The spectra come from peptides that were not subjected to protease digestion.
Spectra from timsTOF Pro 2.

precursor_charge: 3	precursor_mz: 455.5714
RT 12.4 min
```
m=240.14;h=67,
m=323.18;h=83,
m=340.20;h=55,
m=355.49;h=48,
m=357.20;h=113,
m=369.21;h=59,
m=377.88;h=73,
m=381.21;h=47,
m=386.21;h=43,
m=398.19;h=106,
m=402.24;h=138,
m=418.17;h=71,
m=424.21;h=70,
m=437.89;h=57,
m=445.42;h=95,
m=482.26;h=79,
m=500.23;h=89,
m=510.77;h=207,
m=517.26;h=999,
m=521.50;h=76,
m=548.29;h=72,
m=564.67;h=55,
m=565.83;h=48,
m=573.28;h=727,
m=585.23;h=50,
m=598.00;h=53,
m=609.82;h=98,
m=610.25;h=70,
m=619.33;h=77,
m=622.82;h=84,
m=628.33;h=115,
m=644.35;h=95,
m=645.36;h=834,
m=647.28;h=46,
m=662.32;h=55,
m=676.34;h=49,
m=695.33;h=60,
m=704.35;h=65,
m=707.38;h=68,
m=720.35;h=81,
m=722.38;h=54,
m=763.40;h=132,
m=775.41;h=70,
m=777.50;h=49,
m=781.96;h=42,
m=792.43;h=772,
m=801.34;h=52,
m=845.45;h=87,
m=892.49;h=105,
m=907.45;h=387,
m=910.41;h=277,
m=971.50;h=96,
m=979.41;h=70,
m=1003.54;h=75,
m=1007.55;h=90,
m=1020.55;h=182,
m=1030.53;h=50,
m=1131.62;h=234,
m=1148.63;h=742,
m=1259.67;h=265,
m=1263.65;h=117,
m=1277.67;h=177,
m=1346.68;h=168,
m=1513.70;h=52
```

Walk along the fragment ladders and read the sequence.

The uncharged mass of the precursor at m/z 455.5714 (3+) is 1363.692 Da.

y ions in order from the C-terminus, measured from water plus a proton (19.018):
y? 402.24: +383.22 = a gap, left open
y? 517.26: +115.02 = D
y? 645.36: +128.10 = K
y? 792.43: +147.07 = F
y? 907.45: +115.02 = D
y? 1020.55: +113.10 = L/I
y? 1148.63: +128.08 = K
y? 1277.67: +129.04 = E
Interval from the last y ion to the full peptide (MH+): 87.03 = S

b ladder, read from the N-terminal end, beginning with a proton (1.007):
b? 573.28: +572.27 = a gap, left open
b? 720.35: +147.07 = F

Together the steps give SEKLDFKD[gap 383.22], with each open stretch written as its mass. L stands for leucine or isoleucine, which have the same mass.

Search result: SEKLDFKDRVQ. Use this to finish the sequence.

383.22 = RVQ (calculated 383.228)
Whole peptide: calculated 1363.710 Da, measured 1363.692.

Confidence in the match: 99%
Fragment matches:
- 323.18: y5++
- 402.24: y3+
- 500.23: y4-NH3+
- 510.77: y8++
- 517.26: y4+
- 565.83: y9-H2O++
- 573.28: b5+
- 609.82: b10++
- 628.33: y5-NH3+
- 645.36: y5+
- 720.35: b6+
- 775.41: y6-NH3+
- 792.43: y6+
- 907.45: y7+
- 1020.55: y8+
- 1131.62: y9-NH3+
- 1148.63: y9+
- 1259.67: y10-H2O+
- 1277.67: y10+